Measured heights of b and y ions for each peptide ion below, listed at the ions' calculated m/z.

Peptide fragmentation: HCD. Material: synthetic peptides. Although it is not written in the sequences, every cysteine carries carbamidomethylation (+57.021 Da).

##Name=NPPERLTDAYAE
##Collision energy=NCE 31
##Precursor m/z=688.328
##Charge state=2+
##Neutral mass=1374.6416
m/z,RelativeIntensity,ion
148.060,0.62,y(1)
212.103,0.17,b(2)
219.098,1.00,y(2)
309.156,0.01,b(3)
382.161,0.10,y(3)
404.719,0.01,b(7)++
462.233,0.13,b(8)++
497.751,0.60,b(9)++
579.283,0.21,b(10)++
582.780,0.03,y(10)++
594.299,0.02,b(5)
614.801,0.12,b(11)++
631.307,0.37,y(11)++
707.383,0.03,b(6)
808.431,0.04,b(7)
923.458,0.28,b(8)
938.458,0.03,y(8)
994.495,0.78,b(9)
1067.500,0.03,y(9)
1157.559,0.52,b(10)
1164.553,0.47,y(10)
1228.596,0.14,b(11)
$$$$

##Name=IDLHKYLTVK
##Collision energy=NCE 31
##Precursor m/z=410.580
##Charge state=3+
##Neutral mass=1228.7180
m/z,RelativeIntensity,ion
147.113,0.61,y(1)
229.118,0.16,b(2)
246.181,0.27,y(2)
347.229,0.26,y(3)
376.239,0.07,y(6)++
444.769,1.00,y(7)++
460.313,0.16,y(4)
479.261,0.02,b(4)
501.311,0.23,y(8)++
542.313,0.07,b(9)++
558.824,0.73,y(9)++
607.356,0.02,b(5)
623.376,0.44,y(5)
751.471,0.65,y(6)
770.420,0.14,b(6)
888.530,0.15,y(7)
$$$$

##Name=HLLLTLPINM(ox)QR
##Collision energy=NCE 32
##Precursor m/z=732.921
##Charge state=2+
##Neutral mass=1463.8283
m/z,RelativeIntensity,ion
175.119,0.05,y(1)
251.150,1.00,b(2)
303.178,0.02,y(2)
346.229,0.46,b(6)++
364.234,0.30,b(3)
477.318,0.15,b(4)
564.256,0.02,y(4)
578.366,0.09,b(5)
691.450,0.07,b(6)
774.393,0.39,y(6)
887.477,0.14,y(7)
988.524,0.26,y(8)
1101.609,0.20,y(9)
1214.693,0.37,y(10)
1327.777,0.05,y(11)
$$$$

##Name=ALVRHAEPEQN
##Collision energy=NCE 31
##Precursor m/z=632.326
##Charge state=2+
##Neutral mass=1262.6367
m/z,RelativeIntensity,ion
133.061,0.19,y(1)
185.128,0.05,b(2)
261.119,0.14,y(2)
324.701,0.02,b(6)++
389.222,0.09,b(7)++
437.748,0.10,b(8)++
440.298,0.06,b(4)
487.215,0.44,y(4)
502.270,0.18,b(9)++
540.265,0.03,y(9)++
566.299,0.28,b(10)++
577.357,0.05,b(5)
616.257,0.03,y(5)
648.394,0.16,b(6)
777.437,1.00,b(7)
980.454,0.04,y(8)
1003.532,0.25,b(9)
1131.591,0.03,b(10)
$$$$

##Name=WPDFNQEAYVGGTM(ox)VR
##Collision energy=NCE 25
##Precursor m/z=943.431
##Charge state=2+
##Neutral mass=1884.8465
m/z,RelativeIntensity,ion
175.119,0.06,y(1)
284.139,0.05,b(2)
399.166,0.07,b(3)
546.235,0.16,b(4)
579.292,0.12,y(5)
636.313,1.00,y(6)
660.278,0.12,b(5)
735.382,0.53,y(7)
788.336,0.18,b(6)
850.391,0.65,y(15)++
898.445,0.47,y(8)
917.379,0.19,b(7)
969.482,0.45,y(9)
988.416,0.17,b(8)
1098.525,0.30,y(10)
1151.479,0.15,b(9)
1226.583,0.19,y(11)
1250.548,0.20,b(10)
1307.569,0.04,b(11)
1340.626,0.16,y(12)
1487.695,0.06,y(13)
$$$$

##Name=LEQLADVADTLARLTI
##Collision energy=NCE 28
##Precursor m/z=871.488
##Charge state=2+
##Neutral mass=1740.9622
m/z,RelativeIntensity,ion
243.134,0.15,b(2)
371.193,0.54,b(3)
484.277,0.19,b(4)
555.314,0.15,b(5)
573.372,0.15,y(5)
670.341,0.23,b(6)
686.456,0.12,y(6)
769.409,0.23,b(7)
787.504,0.27,y(7)
902.531,0.65,y(8)
973.568,1.00,y(9)
1072.636,0.27,y(10)
1187.663,0.46,y(11)
1258.700,0.50,y(12)
1371.784,0.27,y(13)
$$$$

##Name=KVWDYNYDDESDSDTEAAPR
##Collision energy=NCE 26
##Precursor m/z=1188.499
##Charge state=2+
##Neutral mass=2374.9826
m/z,RelativeIntensity,ion
272.172,0.50,y(2)
529.277,1.00,b(4)
846.395,0.50,y(8)
1074.917,1.00,y(18)++
$$$$

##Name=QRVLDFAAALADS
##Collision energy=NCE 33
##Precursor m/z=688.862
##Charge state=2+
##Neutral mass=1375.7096
m/z,RelativeIntensity,ion
106.050,0.05,y(1)
221.077,0.21,y(2)
285.167,0.02,b(2)
292.114,0.07,y(3)
380.211,0.09,b(6)++
384.235,0.01,b(3)
405.198,0.05,y(4)
415.730,0.60,b(7)++
451.248,0.94,b(8)++
476.235,0.02,y(5)
486.767,0.34,b(9)++
497.319,0.04,b(4)
543.309,0.02,b(10)++
612.346,0.19,b(5)
759.415,0.12,b(6)
830.452,0.28,b(7)
901.489,0.40,b(8)
972.526,1.00,b(9)
1085.610,0.18,b(10)
1156.647,0.08,b(11)
$$$$

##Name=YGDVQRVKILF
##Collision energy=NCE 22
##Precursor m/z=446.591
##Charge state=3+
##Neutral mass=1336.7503
m/z,RelativeIntensity,ion
166.086,0.09,y(1)
221.092,0.06,b(2)
279.170,0.03,y(2)
336.119,0.02,b(3)
388.263,0.01,y(6)++
452.292,0.04,y(7)++
473.759,0.01,b(8)++
501.827,0.07,y(8)++
530.301,0.04,b(9)++
559.340,0.25,y(9)++
586.843,0.07,b(10)++
587.851,1.00,y(10)++
$$$$